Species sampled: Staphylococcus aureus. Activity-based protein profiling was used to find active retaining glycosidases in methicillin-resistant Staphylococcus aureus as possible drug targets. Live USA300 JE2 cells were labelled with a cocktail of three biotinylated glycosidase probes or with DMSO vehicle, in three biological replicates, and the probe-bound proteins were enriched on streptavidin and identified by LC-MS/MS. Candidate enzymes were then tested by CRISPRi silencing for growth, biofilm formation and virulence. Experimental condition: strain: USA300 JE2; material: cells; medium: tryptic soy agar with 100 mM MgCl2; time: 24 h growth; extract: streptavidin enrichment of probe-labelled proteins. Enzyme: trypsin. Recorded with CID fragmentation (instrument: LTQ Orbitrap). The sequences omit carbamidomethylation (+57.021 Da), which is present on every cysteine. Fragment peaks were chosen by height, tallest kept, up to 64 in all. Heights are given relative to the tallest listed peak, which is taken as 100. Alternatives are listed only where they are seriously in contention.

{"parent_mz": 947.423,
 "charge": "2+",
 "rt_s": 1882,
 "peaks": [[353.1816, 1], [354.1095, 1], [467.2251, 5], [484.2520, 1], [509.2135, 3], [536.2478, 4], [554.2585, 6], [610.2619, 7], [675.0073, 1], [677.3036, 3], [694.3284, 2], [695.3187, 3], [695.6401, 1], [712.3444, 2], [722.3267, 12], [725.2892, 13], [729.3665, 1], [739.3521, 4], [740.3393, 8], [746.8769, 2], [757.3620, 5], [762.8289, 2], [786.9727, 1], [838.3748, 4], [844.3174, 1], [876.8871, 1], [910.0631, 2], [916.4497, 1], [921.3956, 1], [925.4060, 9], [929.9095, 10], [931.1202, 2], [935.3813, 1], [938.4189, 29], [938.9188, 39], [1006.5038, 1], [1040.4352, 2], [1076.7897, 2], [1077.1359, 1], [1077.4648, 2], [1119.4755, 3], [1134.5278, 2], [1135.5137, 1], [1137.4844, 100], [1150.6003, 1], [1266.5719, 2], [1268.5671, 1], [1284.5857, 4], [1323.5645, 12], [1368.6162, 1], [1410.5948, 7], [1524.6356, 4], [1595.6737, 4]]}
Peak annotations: 509.2135 y_4 | 610.2619 y_5 | 725.2892 y_6 | 838.3748 y_7 | 925.4060 y_8 | 1040.4352 y_9 | 1137.4844 y_10 | 1323.5645 y_11 | 1410.5948 y_12 | 1524.6356 y_13 | 762.8289 y_13^2+ | 1595.6737 y_14 | 484.2520 b_5 | 757.3620 b_7 | 1284.5857 b_12 | 1119.4755 y_10-H2O | 353.1816 b_4-NH3 | 467.2251 b_5-NH3 | 554.2585 b_6-NH3 | 739.3521 b_7-H2O | 740.3393 b_7-NH3 | 1266.5719 b_12-H2O | 1368.6162 b_13-NH3 | 729.3665 a_7 | 938.4189 p-H2O^2+ | 938.9188 p-NH3^2+
Ranking:
1. QGIANSWPDSIDTSCSR (99%)
Modified residues: only the fixed ones | Chemical formula: C77H120N24O30S | Theoretical neutral mass: 1892.8323 Da | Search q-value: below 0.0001 | Protein: Uncharacterized epimerase/dehydratase SAV0553 (SAV0553, Q99W56) | Protein positions: 273-289 | Organism: Staphylococcus aureus | Measured neutral mass: 1892.831 Da | Residues the ladder does not order: Q1-I3, S14-R17